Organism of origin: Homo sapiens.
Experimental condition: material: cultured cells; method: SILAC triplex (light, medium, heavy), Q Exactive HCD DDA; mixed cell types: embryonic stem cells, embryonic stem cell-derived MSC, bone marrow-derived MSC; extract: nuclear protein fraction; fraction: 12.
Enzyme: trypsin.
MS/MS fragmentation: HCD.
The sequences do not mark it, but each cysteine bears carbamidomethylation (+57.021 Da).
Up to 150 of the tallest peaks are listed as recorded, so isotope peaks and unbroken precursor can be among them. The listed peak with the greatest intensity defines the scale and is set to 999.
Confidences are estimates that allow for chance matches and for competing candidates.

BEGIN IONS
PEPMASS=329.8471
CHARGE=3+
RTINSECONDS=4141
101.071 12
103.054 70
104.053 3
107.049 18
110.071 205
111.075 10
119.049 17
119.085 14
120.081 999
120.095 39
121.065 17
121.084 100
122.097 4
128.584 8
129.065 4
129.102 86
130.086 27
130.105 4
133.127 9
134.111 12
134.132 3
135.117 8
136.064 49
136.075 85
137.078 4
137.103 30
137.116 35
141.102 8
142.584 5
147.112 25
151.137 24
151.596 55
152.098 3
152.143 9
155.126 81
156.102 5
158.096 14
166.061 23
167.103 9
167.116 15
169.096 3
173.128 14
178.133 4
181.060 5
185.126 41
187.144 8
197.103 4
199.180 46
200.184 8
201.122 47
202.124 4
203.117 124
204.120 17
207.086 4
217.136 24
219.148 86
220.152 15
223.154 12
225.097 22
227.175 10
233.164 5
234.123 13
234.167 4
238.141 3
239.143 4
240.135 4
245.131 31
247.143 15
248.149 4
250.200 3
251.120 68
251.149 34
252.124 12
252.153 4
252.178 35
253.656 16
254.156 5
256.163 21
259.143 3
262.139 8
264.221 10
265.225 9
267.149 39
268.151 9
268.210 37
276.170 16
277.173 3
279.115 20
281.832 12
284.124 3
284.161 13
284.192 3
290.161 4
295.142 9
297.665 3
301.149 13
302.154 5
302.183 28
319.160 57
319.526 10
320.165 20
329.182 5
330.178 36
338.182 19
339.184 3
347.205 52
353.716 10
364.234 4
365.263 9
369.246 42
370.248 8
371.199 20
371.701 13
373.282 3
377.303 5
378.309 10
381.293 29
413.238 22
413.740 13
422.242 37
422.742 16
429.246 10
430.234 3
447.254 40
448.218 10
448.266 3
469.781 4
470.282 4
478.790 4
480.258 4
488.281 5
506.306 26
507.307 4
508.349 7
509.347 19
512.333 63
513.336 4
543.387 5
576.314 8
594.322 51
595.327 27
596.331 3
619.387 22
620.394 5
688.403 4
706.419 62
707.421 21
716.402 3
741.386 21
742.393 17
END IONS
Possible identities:
* FVFFKGDK (almost certain)
Formula: C50H70N10O11 | Precursor error: -3.1 ppm | Precursor neutral mass: 986.519 Da
Annotated peaks: imm(F) at 120.08; imm(F) isotope at 121.08; y1-H2O at 129.10; y1-NH3 at 130.09; y1-H2O isotope at 130.11; y1 at 147.11; a2 at 219.15; a2 isotope at 220.15; b2 at 247.14; b2 isotope at 248.15; y2 at 262.14; y5 2+ at 297.67; y3-H2O at 301.15; y3-H2O isotope at 302.15; y3 at 319.16; y3 isotope at 320.17; y6 2+ at 371.20; y6 2+ isotope at 371.70; y4-H2O at 429.25; y4 at 447.25; internal FKGD at 448.22; internal FFKG at 480.26; y5-H2O at 576.31; y5 at 594.32; y5 isotope at 595.33; y5 2nd isotope at 596.33; y6 at 741.39; y6 isotope at 742.39